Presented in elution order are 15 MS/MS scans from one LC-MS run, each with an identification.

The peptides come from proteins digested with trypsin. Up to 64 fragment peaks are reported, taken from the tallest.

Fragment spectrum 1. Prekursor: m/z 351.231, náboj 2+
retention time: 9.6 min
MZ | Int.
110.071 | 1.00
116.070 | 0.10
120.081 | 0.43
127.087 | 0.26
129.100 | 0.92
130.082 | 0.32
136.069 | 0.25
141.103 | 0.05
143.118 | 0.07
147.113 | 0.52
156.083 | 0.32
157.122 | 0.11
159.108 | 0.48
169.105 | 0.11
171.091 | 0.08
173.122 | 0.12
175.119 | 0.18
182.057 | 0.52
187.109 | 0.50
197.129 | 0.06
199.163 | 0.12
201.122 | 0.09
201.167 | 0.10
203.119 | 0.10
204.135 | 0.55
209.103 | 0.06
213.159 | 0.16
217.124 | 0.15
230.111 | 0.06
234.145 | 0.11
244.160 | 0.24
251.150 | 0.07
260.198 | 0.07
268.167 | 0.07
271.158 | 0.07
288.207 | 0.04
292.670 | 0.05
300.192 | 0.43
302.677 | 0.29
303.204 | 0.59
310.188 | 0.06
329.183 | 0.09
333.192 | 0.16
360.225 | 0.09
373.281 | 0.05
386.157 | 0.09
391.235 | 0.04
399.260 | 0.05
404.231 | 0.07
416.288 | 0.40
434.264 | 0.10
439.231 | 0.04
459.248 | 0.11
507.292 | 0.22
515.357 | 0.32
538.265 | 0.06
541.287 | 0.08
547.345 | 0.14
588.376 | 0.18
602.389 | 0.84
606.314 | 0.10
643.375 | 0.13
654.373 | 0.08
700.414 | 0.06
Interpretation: VSVLVGK
How sure: 99%
Fragment ions:
147.113: y1+
187.109: b2+
204.135: y2+
268.167: b3-H2O+
300.192: int. SVL
303.204: y3+
399.260: b4+
416.288: y4+
515.357: y5+
602.389: y6+

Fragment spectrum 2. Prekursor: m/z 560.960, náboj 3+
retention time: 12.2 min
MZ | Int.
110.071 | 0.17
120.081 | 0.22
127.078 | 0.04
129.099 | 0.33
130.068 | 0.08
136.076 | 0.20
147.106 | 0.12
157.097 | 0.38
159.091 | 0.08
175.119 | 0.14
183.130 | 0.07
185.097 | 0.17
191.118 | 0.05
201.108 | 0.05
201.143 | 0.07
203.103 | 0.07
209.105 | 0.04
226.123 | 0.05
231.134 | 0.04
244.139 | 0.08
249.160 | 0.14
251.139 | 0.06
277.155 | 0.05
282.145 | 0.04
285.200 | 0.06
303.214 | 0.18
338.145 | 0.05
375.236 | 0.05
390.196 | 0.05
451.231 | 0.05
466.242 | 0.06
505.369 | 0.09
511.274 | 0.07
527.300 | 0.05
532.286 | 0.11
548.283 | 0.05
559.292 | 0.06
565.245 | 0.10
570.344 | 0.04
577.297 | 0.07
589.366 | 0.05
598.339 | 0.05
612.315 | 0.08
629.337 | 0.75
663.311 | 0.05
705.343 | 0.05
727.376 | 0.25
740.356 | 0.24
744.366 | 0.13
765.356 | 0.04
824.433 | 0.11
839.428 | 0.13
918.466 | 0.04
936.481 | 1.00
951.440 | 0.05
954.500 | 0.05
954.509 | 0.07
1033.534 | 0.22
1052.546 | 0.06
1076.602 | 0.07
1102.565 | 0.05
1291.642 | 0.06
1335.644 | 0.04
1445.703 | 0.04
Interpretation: YIIHAEPIDPNDKR
How sure: 99%
Fragment ions:
110.071: immonium H
136.076: immonium Y
175.119: y1+
201.108: y3-NH3++
209.105: int. HA
249.160: a2+
277.155: b2+
303.214: y2+
338.145: int. HAE
451.231: int. IHAE
527.300: b4+
532.286: y4+
570.344: a5+
598.339: b5+
612.315: y5-NH3+
629.337: y5+
727.376: b6+
744.366: y6+
824.433: b7+
839.428: y7-H2O+
936.481: y8-H2O+
954.500: y8+
1052.546: b9+
1291.642: y11+

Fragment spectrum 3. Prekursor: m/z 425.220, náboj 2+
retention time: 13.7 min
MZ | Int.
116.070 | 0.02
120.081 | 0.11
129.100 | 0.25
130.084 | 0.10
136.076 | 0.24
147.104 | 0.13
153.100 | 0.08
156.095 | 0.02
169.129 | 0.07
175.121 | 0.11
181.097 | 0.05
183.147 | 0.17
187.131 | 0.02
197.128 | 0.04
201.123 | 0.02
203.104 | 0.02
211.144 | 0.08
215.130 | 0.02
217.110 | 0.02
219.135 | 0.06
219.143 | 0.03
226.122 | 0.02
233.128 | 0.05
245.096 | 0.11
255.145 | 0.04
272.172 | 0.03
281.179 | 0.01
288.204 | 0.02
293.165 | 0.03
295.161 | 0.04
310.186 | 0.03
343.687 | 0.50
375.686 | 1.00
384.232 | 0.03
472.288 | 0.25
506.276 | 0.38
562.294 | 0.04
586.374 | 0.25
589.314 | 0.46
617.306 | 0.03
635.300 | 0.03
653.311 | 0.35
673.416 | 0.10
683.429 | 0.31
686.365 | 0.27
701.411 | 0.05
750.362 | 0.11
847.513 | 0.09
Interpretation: VPM[Oxidation]MSLR
How sure: 98%
Fragment ions:
175.121: y1+
197.128: b2+
288.204: y2+
343.687: y6-CH4SO++
375.686: y6++
506.276: y4+
589.314: y5-CH4SO+
635.300: y5-H2O+
653.311: y5+
686.365: y6-CH4SO+
750.362: y6+

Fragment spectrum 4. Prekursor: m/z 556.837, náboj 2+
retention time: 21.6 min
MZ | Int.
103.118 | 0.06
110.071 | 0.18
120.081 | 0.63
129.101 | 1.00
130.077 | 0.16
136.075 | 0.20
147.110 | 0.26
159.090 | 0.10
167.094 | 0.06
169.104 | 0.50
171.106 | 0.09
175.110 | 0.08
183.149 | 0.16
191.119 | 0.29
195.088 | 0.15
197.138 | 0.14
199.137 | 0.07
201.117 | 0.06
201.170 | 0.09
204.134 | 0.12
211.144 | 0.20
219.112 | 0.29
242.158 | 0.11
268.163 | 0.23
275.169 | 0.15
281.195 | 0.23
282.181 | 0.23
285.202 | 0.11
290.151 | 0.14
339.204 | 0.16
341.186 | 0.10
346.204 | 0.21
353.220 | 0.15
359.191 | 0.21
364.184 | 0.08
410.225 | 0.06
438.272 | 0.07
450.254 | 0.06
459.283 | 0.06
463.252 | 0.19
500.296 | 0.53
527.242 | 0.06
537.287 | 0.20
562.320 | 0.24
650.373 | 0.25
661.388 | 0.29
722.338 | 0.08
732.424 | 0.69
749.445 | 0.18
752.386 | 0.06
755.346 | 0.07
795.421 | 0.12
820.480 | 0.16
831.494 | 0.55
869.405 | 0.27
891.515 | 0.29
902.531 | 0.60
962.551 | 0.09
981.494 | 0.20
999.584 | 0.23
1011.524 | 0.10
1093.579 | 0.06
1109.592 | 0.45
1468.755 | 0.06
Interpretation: IPAVAVVGTGTK
How sure: 99%
Fragment ions:
129.101: y1-H2O+
183.149: a2+
211.144: b2+
268.163: int. PAV
282.181: b3+
339.204: int. PAVA
438.272: int. PAVAV
463.252: y5+
500.296: y11++
562.320: y6+
661.388: y7+
732.424: y8+
831.494: y9+
902.531: y10+
999.584: y11+
Probably co-isolated: FAAAVLSTTTK, charge 2, m/z 555.31; its peaks: b2+ 219.112, b3+ 290.151, y4+ 450.254, y5+ 537.287, y6+ 650.373, y7+ 749.445, y8+ 820.480, y9+ 891.515, y10+ 962.551

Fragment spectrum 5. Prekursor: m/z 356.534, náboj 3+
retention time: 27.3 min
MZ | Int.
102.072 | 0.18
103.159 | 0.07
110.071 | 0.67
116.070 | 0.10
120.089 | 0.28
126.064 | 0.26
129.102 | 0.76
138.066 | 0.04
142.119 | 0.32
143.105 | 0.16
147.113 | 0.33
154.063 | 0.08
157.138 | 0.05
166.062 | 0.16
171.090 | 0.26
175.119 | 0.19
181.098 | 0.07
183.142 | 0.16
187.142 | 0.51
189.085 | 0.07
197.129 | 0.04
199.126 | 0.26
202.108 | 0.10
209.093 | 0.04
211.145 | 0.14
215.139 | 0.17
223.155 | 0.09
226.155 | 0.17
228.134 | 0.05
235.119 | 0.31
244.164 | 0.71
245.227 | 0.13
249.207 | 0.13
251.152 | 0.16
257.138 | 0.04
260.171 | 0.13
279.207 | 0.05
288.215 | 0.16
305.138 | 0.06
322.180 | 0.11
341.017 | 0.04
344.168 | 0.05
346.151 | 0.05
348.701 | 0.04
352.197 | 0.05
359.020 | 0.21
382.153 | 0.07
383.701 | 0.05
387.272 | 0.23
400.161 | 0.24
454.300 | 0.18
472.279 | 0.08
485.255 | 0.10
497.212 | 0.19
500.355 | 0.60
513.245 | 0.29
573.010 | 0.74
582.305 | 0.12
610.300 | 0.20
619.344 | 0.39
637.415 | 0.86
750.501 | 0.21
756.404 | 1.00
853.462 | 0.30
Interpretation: LTPHFDLPK
How sure: 99%
Fragment ions:
110.071: immonium H
129.102: y1-H2O+
147.113: y1+
187.142: a2+
197.129: b2-H2O+
215.139: b2+
226.155: y2-H2O+
244.164: y2+
400.161: int. HFD
472.279: y4+
497.212: int. PHFD
513.245: int. HFDL
610.300: int. PHFDL
619.344: y5+
756.404: y6+
853.462: y7+

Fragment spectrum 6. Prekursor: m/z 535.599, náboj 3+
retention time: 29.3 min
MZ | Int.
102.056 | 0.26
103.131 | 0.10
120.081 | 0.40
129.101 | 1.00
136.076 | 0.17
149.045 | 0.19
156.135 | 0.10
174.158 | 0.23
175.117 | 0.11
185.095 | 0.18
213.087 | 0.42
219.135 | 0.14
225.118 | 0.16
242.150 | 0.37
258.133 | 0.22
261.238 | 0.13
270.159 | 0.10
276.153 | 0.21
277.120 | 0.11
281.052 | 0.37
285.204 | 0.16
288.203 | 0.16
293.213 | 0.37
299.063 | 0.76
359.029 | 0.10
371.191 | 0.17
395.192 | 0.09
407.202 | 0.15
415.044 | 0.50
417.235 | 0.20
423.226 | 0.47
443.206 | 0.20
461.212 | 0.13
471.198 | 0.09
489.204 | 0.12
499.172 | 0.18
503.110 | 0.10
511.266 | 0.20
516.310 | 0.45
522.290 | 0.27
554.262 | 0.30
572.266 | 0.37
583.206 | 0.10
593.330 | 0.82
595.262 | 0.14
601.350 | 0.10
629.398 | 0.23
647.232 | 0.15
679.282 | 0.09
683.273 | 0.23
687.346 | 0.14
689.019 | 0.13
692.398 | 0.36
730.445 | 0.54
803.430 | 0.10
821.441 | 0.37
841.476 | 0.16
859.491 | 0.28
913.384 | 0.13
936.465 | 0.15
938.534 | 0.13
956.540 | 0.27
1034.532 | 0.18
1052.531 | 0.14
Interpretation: LQESNPDEVAVFEK
How sure: 99%
Fragment ions:
102.056: immonium E
120.081: immonium F
129.101: y1-H2O+
242.150: b2+
276.153: y2+
371.191: b3+
423.226: y3+
522.290: y4+
554.262: b5-H2O+
572.266: b5+
593.330: y5+
692.398: y6+
803.430: y7-H2O+
821.441: y7+
913.384: b8+
936.465: y8+

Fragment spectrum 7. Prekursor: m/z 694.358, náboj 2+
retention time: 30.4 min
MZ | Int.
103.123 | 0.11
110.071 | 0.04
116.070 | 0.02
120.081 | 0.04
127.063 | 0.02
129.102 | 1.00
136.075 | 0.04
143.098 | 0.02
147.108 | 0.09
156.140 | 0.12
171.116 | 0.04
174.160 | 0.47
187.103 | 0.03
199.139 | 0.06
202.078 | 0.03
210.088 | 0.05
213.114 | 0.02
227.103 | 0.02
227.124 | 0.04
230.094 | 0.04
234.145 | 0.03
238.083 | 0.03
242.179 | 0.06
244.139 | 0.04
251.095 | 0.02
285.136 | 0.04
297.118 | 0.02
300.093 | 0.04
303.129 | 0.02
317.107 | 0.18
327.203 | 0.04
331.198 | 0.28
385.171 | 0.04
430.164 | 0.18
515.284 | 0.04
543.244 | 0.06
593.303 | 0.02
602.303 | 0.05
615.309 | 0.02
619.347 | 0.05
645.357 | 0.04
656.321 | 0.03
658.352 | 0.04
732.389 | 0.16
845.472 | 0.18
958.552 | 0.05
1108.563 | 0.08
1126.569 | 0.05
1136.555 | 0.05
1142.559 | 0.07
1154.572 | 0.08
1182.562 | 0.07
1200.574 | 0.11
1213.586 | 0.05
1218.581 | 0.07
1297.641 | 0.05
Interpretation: [Acetyl]-ASNDIISTNVPSK
How sure: 99%
Fragment ions:
129.102: y1-H2O+
234.145: y2+
297.118: b3-H2O+
303.129: int. STN
317.107: int. SND
331.198: y3+
543.244: b5+
645.357: y6+
656.321: b6+
732.389: y7+
845.472: y8+
958.552: y9+
1126.569: a11+
1136.555: b11-H2O+
1154.572: b11+

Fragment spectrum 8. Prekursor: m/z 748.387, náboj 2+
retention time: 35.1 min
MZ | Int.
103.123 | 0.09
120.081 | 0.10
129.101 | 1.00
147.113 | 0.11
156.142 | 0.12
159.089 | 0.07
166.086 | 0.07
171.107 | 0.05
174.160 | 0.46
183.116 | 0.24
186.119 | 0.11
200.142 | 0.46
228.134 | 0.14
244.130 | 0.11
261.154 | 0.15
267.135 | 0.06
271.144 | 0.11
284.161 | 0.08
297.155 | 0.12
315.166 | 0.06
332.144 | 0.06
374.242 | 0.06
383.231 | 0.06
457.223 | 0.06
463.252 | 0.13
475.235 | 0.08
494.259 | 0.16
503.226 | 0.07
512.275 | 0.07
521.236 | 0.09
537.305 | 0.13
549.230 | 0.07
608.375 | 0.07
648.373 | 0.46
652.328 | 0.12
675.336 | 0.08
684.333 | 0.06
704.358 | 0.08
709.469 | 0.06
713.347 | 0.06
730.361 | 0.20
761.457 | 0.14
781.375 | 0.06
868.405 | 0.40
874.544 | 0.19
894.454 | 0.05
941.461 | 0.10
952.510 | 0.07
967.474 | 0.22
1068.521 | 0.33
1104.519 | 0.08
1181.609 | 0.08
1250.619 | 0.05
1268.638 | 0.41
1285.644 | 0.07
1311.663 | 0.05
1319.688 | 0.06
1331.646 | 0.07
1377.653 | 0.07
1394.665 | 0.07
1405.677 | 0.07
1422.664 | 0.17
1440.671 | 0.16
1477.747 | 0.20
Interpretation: QVSLTVSEDYLNK
How sure: 99%
Fragment ions:
129.101: y1-H2O+
147.113: y1+
200.142: a2+
228.134: b2+
244.130: y2-NH3+
261.154: y2+
297.155: b3-H2O+
315.166: b3+
374.242: y3+
475.235: y8-H2O++
512.275: b5-NH3+
537.305: y4+
652.328: y5+
781.375: y6+
868.405: y7+
941.461: b9-H2O+
967.474: y8+
1068.521: y9+
1104.519: b10-H2O+
1181.609: y10+
1250.619: y11-H2O+
1268.638: y11+
1331.646: b12-H2O+

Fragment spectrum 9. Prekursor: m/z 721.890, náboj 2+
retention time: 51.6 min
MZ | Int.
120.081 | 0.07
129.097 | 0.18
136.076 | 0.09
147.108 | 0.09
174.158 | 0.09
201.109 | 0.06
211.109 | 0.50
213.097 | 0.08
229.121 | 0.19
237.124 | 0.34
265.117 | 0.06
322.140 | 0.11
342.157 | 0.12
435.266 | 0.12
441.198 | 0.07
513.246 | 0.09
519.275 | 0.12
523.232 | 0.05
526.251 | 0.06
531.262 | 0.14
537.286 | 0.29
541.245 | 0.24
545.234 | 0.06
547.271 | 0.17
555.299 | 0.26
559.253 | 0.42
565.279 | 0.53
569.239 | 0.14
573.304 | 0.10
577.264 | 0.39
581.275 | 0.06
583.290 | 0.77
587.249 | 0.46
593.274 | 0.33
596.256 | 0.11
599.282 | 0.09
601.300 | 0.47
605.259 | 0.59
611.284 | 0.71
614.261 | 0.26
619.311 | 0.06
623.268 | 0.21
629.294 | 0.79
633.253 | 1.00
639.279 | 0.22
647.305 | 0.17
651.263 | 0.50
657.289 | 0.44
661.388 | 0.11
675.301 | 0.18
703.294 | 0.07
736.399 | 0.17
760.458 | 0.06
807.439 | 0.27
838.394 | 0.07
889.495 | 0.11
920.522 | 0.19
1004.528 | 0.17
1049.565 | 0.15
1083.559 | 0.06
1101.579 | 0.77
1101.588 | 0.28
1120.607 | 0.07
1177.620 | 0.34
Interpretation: [Acetyl]-SVLPDEVNSTLVK
How sure: 90%
Fragment ions:
211.109: b2-H2O+
229.121: b2+
661.388: y6+
760.458: y7+
889.495: y8+
1004.528: y9+
1083.559: y10-H2O+
1101.579: y10+
Probably co-isolated: TYGAELASVDFLR, charge 2, m/z 721.37; its peaks: b2+ 265.117, b3+ 322.140, y6+ 736.399, y7+ 807.439, y8+ 920.522, y9+ 1049.565, y10+ 1120.607, y11+ 1177.620

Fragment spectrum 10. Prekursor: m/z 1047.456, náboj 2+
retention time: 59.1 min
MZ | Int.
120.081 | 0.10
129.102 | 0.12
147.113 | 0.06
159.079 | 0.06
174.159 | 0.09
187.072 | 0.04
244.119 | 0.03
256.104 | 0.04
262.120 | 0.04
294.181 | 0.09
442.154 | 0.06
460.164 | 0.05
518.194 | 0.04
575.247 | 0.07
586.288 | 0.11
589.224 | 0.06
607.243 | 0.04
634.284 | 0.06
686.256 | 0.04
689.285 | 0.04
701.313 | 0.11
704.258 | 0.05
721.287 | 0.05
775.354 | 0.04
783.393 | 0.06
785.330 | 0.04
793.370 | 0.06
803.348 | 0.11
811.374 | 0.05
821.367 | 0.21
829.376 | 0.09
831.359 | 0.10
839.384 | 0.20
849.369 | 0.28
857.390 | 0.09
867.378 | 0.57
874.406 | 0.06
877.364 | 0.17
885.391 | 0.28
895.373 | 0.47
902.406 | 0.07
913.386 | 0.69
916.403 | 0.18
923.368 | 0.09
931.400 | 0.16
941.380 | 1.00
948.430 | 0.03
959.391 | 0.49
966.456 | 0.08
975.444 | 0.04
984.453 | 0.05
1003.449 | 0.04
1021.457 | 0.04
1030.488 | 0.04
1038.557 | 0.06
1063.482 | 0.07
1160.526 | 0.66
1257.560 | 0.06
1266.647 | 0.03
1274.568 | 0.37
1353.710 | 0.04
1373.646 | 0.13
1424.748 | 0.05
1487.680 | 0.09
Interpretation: DADGTFNVNPFSQDYEFK
How sure: 99%
Fragment ions:
120.081: immonium F
129.102: y1-H2O+
147.113: y1+
159.079: a2+
187.072: b2+
294.181: y2+
442.154: b5-H2O+
460.164: b5+
575.247: int. PFSQD
586.288: y4+
589.224: b6-H2O+
607.243: b6+
701.313: y5+
704.258: b7-NH3+
721.287: b7+
811.374: y6-H2O+
829.376: y6+
916.403: y7+
1063.482: y8+
1160.526: y9+
1257.560: y10-NH3+
1274.568: y10+
1373.646: y11+
1487.680: y12+

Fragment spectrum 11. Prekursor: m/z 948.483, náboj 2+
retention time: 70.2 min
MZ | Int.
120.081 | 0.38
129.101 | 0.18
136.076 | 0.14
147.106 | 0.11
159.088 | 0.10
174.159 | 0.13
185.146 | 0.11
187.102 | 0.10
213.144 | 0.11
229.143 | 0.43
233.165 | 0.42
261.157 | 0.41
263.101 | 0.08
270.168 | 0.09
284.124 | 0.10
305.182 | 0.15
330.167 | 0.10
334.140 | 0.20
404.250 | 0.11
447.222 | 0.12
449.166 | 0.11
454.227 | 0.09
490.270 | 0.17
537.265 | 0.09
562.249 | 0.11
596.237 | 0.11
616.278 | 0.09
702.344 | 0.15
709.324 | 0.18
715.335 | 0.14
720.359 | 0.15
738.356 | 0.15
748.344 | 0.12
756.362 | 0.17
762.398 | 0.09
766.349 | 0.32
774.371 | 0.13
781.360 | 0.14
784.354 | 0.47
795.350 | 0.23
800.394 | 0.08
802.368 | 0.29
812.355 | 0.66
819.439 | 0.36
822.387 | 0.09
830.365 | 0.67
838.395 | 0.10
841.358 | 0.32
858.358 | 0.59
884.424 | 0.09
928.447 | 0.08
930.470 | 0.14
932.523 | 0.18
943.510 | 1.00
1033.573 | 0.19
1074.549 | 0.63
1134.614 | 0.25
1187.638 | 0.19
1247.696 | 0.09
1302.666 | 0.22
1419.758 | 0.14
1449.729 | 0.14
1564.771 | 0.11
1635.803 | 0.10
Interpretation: IFADFDIMPENLTIEK
How sure: 90%
Fragment ions:
120.081: immonium F
129.101: y1-H2O+
233.165: a2+
261.157: b2+
334.140: int. FAD
447.222: b4+
449.166: int. ADFD
454.227: int. PENL
709.324: b6+
774.371: y13-NH3++
822.387: b7+
943.510: y8+
1074.549: y9+
1187.638: y10+
1302.666: y11+
1449.729: y12+
1564.771: y13+
1635.803: y14+

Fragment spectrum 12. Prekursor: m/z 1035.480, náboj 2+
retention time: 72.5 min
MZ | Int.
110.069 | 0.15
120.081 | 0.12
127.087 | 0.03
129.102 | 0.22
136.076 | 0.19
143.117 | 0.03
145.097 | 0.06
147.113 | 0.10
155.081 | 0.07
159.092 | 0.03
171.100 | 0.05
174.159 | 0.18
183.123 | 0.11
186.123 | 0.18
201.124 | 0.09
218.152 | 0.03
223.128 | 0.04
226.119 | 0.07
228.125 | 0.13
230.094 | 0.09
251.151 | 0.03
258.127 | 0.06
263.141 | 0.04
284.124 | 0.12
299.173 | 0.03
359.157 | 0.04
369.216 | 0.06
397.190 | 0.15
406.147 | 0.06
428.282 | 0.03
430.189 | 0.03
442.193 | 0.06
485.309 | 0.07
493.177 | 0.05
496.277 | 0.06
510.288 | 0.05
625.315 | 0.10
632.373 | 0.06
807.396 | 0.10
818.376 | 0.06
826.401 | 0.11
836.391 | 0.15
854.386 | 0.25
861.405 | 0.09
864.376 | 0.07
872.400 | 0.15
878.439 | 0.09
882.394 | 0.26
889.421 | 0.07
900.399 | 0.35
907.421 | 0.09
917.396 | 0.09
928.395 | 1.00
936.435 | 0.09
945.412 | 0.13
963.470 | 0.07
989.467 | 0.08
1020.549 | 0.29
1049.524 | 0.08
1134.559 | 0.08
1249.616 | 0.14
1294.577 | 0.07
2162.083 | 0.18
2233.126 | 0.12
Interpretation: [Gln->pyro-Glu]-QMYSQSINDPSGFFGPLAK
How sure: 90%
Fragment ions:
120.081: immonium F
129.102: y1-H2O+
136.076: immonium Y
147.113: y1+
201.124: y2-NH3+
218.152: y2+
406.147: b3+
428.282: y4+
485.309: y5+
493.177: b4+
625.315: y12++
632.373: y6+
917.396: b8-H2O+
1020.549: y10+
1249.616: y12+

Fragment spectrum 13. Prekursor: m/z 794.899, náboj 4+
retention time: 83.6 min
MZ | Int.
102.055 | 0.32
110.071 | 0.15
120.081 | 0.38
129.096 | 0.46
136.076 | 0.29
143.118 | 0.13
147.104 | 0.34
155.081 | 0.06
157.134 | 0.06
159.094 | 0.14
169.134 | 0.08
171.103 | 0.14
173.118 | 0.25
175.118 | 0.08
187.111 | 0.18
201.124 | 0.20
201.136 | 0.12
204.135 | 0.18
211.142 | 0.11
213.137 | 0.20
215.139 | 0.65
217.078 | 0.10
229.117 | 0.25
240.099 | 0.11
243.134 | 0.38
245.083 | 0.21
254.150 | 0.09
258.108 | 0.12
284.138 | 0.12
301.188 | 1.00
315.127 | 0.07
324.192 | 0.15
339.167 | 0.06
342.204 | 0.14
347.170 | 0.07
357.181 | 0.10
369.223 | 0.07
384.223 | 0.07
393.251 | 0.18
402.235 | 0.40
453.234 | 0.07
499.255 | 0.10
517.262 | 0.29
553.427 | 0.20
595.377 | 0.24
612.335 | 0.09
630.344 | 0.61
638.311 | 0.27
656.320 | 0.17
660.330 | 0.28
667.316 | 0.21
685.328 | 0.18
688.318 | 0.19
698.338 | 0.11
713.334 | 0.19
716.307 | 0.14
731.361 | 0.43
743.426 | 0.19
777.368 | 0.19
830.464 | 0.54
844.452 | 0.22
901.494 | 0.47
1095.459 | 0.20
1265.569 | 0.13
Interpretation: EIVEQGLGIEDYTKDDIDEIASLIDTPGK
How sure: 90%
Fragment ions:
102.055: a1+
136.076: immonium Y
155.081: int. PG
187.111: y2-NH3+
201.124: int. SL
204.135: y2+
215.139: a2+
229.117: int. VE
240.099: int. EQ-H2O
243.134: b2+
258.108: int. EQ
301.188: y3+
324.192: b3-H2O+
342.204: b3+
384.223: y4-H2O+
402.235: y4+
453.234: b4-H2O+
499.255: y5-H2O+
517.262: y5+
612.335: y6-H2O+
630.344: y6+
638.311: b6-H2O+
656.320: b6+
743.426: y7+
830.464: y8+
901.494: y9+

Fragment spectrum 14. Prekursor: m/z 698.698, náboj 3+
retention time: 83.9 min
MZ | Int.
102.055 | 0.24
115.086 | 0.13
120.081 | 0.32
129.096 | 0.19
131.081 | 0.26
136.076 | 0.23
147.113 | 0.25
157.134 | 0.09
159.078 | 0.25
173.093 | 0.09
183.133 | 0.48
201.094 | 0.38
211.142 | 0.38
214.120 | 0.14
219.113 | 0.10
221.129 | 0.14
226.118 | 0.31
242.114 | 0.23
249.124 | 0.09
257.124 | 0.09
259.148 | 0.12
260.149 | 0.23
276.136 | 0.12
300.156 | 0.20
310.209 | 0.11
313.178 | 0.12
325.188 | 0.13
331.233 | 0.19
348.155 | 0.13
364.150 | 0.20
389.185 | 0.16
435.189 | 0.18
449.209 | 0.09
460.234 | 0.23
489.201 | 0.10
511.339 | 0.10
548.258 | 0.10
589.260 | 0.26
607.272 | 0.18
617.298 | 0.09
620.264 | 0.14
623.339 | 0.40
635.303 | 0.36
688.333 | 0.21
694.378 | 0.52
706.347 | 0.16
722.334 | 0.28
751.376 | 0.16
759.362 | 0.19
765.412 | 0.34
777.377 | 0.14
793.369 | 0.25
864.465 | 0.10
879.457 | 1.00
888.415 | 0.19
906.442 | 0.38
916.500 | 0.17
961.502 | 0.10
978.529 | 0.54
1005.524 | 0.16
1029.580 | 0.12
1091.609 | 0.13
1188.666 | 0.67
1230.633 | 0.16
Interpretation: SATFAEVAEPLVNAAYEAIK
How sure: 99%
Fragment ions:
102.055: immonium E
120.081: immonium F
131.081: a2+
136.076: immonium Y
147.113: y1+
159.078: b2+
173.093: int. AT
214.120: int. VN
219.113: int. FA
221.129: int. TF-CO
242.114: b3-H2O+
249.124: int. TF
257.124: int. NAA
300.156: int. AEV
331.233: y3+
348.155: int. FAE
364.150: int. AYE
389.185: b4-H2O+
435.189: int. AAYE
589.260: b6-H2O+
607.272: b6+
623.339: y5+
688.333: b7-H2O+
694.378: y6+
706.347: b7+
759.362: b8-H2O+
765.412: y7+
777.377: b8+
879.457: y8+
888.415: b9-H2O+
961.502: y9-NH3+
978.529: y9+
1091.609: y10+
1188.666: y11+

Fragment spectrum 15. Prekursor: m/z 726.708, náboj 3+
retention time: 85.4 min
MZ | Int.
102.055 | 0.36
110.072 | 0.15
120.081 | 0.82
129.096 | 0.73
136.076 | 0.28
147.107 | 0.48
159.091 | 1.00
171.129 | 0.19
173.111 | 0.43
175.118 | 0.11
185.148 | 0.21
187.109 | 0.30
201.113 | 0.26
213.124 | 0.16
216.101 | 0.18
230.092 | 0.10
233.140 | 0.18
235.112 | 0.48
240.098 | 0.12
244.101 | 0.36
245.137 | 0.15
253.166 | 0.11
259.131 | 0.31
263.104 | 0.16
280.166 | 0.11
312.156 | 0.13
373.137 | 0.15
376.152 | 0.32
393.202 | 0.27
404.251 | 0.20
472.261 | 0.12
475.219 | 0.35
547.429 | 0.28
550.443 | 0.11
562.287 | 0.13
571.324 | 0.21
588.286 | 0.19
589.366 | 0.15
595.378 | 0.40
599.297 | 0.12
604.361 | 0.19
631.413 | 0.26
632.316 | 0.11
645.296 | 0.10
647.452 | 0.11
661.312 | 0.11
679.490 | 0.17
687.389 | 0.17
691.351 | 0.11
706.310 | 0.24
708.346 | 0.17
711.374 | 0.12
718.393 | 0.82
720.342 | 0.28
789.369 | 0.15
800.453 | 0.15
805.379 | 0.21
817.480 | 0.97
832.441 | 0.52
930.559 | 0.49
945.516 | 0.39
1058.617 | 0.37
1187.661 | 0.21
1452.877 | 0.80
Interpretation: NEESFVVWEQIVNSLGSLK
How sure: 99%
Fragment ions:
102.055: immonium E
120.081: immonium F
159.091: immonium W
216.101: a2+
373.137: b3+
404.251: y4+
604.361: y6+
706.310: b6+
800.453: y8-NH3+
805.379: b7+
817.480: y8+
930.559: y9+
1058.617: y10+
1187.661: y11+